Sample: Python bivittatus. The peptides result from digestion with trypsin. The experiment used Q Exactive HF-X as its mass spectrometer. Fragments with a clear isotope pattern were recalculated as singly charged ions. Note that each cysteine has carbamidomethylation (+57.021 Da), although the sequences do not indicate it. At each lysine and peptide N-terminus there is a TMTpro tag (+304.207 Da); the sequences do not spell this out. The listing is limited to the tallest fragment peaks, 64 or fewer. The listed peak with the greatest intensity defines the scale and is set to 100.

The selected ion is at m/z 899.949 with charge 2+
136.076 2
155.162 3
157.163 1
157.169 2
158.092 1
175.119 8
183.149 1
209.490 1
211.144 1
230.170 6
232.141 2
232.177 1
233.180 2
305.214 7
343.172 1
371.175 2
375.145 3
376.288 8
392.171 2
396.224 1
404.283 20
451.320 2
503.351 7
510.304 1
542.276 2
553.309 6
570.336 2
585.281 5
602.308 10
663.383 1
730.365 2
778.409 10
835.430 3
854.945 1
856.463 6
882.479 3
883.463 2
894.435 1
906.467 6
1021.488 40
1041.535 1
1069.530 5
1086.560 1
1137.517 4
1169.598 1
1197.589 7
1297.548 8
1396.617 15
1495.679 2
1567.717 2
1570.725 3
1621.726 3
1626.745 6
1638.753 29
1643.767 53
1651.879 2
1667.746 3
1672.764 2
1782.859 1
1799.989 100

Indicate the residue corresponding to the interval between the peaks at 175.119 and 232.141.
The match is glycine (G): gap 57.022, residue mass 57.021.

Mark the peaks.
136.076: imm. Y; 158.092: y1-17; 175.119: y1; 232.141: y2; 305.214: tag ion; 371.175: internal-PLC; 375.145: y3-17; 376.288: a1; 392.171: y3; 404.283: b1; 503.351: b2; 585.281: y5-17; 602.308: y5; 663.383: b3; 730.365: y6; 778.409: b4; 835.430: b5; 906.467: b6; 1021.488: y9; 1041.535: a7; 1069.530: b7; 1169.598: a8; 1197.589: b8

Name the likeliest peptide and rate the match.
VVCDGAYQPLCGR
Posterior probability: 99%
Close rivals: none

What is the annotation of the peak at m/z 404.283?
m/z 404.283 is assigned as b1, that is, the first residue (V), charge 1+.